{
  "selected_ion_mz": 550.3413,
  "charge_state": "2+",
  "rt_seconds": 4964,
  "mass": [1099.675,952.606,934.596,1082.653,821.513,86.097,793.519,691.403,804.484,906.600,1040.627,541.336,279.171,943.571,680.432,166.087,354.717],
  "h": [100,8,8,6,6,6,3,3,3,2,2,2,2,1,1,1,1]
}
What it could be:
  RPRLNAILF, probability 90%
  RQPIGRLLF, probability 5%
Different peptides fit this precursor.
Mods: none | Calculated monoisotopic mass: 1098.6662 Da | Mass error: +1.7 ppm | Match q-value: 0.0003 | Source protein: Protein diaphanous homolog 1 (DIAPH1, O60610) | Protein positions: 934-942 | Precursor neutral mass: 1098.668 Da | Stretches of unproven order: P2-A6
Matched peaks for the leading candidate: imm L/I (86.097), y1 (166.087), y2 (279.171), b6++ (354.717), p-H2O++ (541.336), b6-NH3 (691.403), a7 (793.519), b7-NH3 (804.484), b7 (821.513), a8 (906.600), b8 (934.596), y8 (943.571), p (1099.675)

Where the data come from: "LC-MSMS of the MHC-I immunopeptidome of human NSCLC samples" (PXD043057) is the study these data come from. The sample material stems from Homo sapiens. Digestion: none; peptides measured without protease treatment. Source instrument: orbitrap.